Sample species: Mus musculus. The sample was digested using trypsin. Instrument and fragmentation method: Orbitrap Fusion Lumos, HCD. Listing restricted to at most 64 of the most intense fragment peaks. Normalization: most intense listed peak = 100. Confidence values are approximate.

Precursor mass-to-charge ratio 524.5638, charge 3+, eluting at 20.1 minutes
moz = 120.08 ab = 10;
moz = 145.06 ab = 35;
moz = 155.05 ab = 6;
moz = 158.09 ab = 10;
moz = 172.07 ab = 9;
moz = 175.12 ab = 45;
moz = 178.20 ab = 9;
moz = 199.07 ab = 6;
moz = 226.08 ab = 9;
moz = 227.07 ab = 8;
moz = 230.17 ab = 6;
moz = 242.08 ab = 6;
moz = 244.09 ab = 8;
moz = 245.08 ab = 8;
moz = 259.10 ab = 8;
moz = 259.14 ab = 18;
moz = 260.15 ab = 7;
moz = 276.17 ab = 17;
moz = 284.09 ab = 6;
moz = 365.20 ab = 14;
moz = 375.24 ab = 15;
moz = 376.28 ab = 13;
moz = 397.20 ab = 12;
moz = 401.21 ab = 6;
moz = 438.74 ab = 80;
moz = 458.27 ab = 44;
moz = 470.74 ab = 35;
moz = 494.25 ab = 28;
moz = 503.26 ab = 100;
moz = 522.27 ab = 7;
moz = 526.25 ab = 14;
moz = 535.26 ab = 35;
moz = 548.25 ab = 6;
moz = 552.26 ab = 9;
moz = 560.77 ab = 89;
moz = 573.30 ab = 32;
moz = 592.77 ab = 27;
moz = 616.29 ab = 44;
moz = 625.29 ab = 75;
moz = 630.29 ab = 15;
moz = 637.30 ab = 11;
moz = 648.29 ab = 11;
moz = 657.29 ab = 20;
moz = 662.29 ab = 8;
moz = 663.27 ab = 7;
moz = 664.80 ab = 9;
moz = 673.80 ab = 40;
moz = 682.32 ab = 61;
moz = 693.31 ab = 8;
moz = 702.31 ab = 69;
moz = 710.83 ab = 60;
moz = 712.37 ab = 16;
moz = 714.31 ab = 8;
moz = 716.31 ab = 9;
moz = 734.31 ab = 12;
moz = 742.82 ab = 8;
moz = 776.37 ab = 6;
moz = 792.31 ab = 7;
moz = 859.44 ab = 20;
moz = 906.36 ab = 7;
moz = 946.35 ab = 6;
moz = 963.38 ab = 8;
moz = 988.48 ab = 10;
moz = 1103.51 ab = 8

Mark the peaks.
  175.12 y1+
  276.17 y2+
  375.24 y3+
  522.27 y4+
  637.30 y5+
  397.20 y6++
  470.74 y7++
  535.26 y8++
  592.77 y9++
  657.29 y10++
  714.31 y11++
  742.82 y12++
  145.06 b2+
  259.10 b3+
  158.09 y1-NH3+
  259.14 y2-NH3+
  458.27 y4-CH4SO+
  573.30 y5-CH4SO+
  776.37 y6-NH3+
  365.20 y6-CH4SO++
  438.74 y7-CH4SO++
  503.26 y8-CH4SO++
  526.25 y8-H2O++
  560.77 y9-CH4SO++
  625.29 y10-CH4SO++
  648.29 y10-H2O++
  682.32 y11-CH4SO++
  710.83 y12-CH4SO++
  734.31 y12-NH3++
  242.08 b3-NH3+
  548.25 internal-DEFR
  120.08 imm(F)

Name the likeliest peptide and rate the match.
SGNEDEFRDM(+15.99)VTR
Conf.: confident, 99%

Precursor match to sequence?
Error +0.9 ppm vs. calculated m/z 524.5633.

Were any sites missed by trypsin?
1 skipped, after R8.

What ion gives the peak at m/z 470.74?
The peak at m/z 470.74 is the ion y7++, which here means the last 7 residues (FRDMVTR), charge 2+.

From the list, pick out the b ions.
b2 and b3.